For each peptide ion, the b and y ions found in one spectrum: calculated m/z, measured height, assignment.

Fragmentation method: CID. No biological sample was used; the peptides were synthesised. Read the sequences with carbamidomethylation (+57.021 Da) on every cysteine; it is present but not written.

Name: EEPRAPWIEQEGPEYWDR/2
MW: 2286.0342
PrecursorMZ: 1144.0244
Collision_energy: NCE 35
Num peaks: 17
639.289 5 y4
865.384 1 y6
922.405 14 y7
979.500 1 b8
999.455 2 b16^2
1014.982 100 y16^2
1051.448 1 y8
1079.503 6 y17^2
1108.542 5 b9
1179.506 5 y9
1308.549 2 y10
1365.643 7 b11
1421.633 1 y11
1422.665 1 b12
1648.760 3 b14
1704.765 4 y13
1775.802 3 y14

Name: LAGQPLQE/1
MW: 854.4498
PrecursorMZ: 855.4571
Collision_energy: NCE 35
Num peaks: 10
276.119 6 y2
370.208 1 b4
389.203 1 y3
467.261 1 b5
486.256 100 y4
580.345 16 b6
614.314 4 y5
671.336 10 y6
708.404 63 b7
742.373 5 y7

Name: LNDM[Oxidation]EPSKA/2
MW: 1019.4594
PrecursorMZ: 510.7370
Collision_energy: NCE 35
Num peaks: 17
218.150 12 y2
228.134 34 b2
305.182 5 y3
343.161 15 b3
397.173 7 y7^2
402.235 77 y4
454.195 17 y8^2
466.213 33 b8^2
490.197 14 b4
531.277 14 y5
619.239 58 b5
678.313 24 y6
716.292 6 b6
793.340 100 y7
803.324 49 b7
907.383 27 y8
931.419 2 b8

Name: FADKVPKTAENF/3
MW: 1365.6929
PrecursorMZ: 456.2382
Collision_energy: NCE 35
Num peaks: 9
166.086 64 y1
219.113 18 b2
280.129 18 y2
444.253 100 b8^2
462.235 9 b4
544.293 64 b10^2
561.303 36 b5
574.801 45 y10^2
610.320 27 y11^2

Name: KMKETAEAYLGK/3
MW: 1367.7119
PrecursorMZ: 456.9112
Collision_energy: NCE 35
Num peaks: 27
147.113 3 y1
204.134 9 y2
240.644 2 y4^2
260.143 9 b2
276.163 1 y5^2
309.668 3 b5^2
317.218 9 y3
345.186 6 b6^2
376.203 2 y7^2
388.238 3 b3
426.727 3 y8^2
445.226 100 b8^2
480.282 16 y4
491.248 1 y9^2
517.280 2 b4
526.758 3 b9^2
551.319 31 y5
555.295 12 y10^2
583.300 3 b10^2
611.810 17 b11^2
618.328 2 b5
620.816 72 y11^2
680.361 24 y6
689.365 4 b6
751.398 4 y7
852.446 2 y8
981.489 3 y9

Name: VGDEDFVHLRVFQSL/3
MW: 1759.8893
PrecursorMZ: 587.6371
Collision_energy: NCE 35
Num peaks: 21
219.134 3 y2
272.124 1 b3
347.193 1 y3
401.167 1 b4
450.198 2 b8^2
500.290 4 y8^2
516.194 3 b5
549.825 3 y9^2
623.359 5 y10^2
634.325 3 b11^2
663.262 1 b6
680.872 9 y11^2
707.859 6 b12^2
745.394 10 y12^2
749.430 2 y6
771.889 39 b13^2
802.907 54 y13^2
815.405 29 b14^2
831.418 100 y14^2
862.515 2 y7
999.573 1 y8

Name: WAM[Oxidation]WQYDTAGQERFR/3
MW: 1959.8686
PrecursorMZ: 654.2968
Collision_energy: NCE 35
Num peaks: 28
239.648 1 y3^2
258.124 11 b2
304.169 1 y4^2
322.187 1 y2
396.709 3 y6^2
405.159 7 b3
432.228 5 y7^2
478.288 7 y3
482.752 27 y8^2
540.265 31 y9^2
591.238 11 b4
607.331 8 y4
621.797 68 y10^2
685.826 25 y11^2
719.297 8 b5
735.390 4 y5
778.866 72 y12^2
792.411 4 y6
820.352 16 b13^2
852.383 100 y13^2
863.448 7 y7
882.360 8 b6
887.902 29 y14^2
893.886 8 b14^2
964.496 4 y8
997.387 5 b7
1079.523 7 y9
1098.435 1 b8

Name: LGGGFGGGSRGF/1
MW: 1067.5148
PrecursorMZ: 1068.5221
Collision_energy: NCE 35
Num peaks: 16
379.209 2 y3
432.224 2 b5
466.241 3 y4
489.246 3 b6
523.262 7 y5
546.267 1 b7
580.284 8 y6
603.289 3 b8
637.305 12 y7
690.321 4 b9
784.374 13 y8
841.395 9 y9
846.422 100 b10
898.417 29 y10
903.443 38 b11
955.438 9 y11

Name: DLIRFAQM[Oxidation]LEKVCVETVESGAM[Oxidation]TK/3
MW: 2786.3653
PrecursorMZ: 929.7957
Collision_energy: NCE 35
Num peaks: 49
342.202 5 b3
395.196 5 y3
470.226 5 y9^2
496.255 9 b8^2
498.303 18 b4
523.254 14 y5
534.747 5 y10^2
552.797 5 b9^2
584.282 9 y11^2
610.286 27 y6
617.318 14 b10^2
645.372 9 b5
664.297 9 y12^2
681.366 9 b11^2
713.831 9 y13^2
716.409 32 b6
730.900 77 b12^2
739.329 55 y7
777.879 27 y14^2
810.915 27 b13^2
838.398 55 y8
842.400 14 y15^2
844.468 50 b7
860.450 23 b14^2
898.942 50 y16^2
939.445 27 y9
972.460 23 y17^2
975.495 27 b16^2
991.503 41 b8
1025.029 23 b17^2
1036.489 9 y18^2
1068.488 68 y10
1089.550 27 b18^2
1104.587 45 b9
1133.066 36 b19^2
1145.542 5 y20^2
1161.577 9 b20^2
1167.556 36 y11
1197.096 14 b21^2
1223.592 14 y21^2
1233.630 100 b10
1270.613 32 b22^2
1280.134 18 y22^2
1321.137 18 b23^2
1327.587 59 y12
1336.676 5 y23^2
1361.725 14 b11
1426.655 23 y13
1460.793 9 b12

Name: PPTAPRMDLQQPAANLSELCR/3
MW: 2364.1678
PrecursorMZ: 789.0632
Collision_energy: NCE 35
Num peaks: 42
296.160 3 b3
335.150 4 y2
367.198 5 b4
433.713 18 b8^2
448.234 12 y3
481.740 1 y8^2
490.255 2 b9^2
554.284 21 b10^2
565.785 39 y10^2
577.276 11 y4
618.314 59 b11^2
620.352 5 b6
629.814 3 y11^2
664.308 39 y5
666.840 6 b12^2
693.843 5 y12^2
702.359 19 b13^2
737.877 10 b14^2
750.385 7 y13^2
751.392 15 b7
777.392 27 y6
794.899 3 b15^2
807.899 2 y14^2
851.441 16 b16^2
866.419 8 b8
891.435 31 y7
894.957 2 b17^2
951.470 3 y16^2
959.478 6 b18^2
962.472 29 y8
979.503 6 b9
999.996 10 y17^2
1016.020 1 b19^2
1033.510 12 y9
1035.515 16 y18^2
1086.038 33 y19^2
1107.562 18 b10
1130.562 100 y10
1134.565 49 y20^2
1235.620 32 b11
1258.621 7 y11
1499.763 4 y13